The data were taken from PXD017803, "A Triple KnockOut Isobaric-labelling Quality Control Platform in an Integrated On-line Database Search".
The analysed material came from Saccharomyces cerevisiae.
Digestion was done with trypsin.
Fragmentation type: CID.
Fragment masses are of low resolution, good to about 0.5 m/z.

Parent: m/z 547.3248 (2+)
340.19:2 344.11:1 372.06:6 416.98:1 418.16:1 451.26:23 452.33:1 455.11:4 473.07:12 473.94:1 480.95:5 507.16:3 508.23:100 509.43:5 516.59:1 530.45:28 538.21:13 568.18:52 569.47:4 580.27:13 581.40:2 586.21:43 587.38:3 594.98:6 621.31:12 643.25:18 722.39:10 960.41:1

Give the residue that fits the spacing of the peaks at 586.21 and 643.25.
Gap: 57.04 | Match: glycine (G) | Residue mass: 57.02

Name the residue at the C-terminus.
K (lysine).

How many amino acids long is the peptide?
7 residues in total.

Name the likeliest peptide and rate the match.
[+42.0106]-SEITLGK[+304.2054]
P(correct): 99%

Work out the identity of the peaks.
y2: 508.23
b5-H2O: 568.18
b5: 586.21
y1: 451.26
b6: 643.25
precursor-H2O++: 538.21
b4: 473.07
y3: 621.31
y4: 722.39
b3: 372.06
b4-H2O: 455.11
b5 M+1: 587.38
y1 M+1: 452.33
a3: 344.11
b4 M+1: 473.94

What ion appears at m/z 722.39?
m/z 722.39 is assigned as y4, that is, the last 4 residues (TLGK), charge 1+.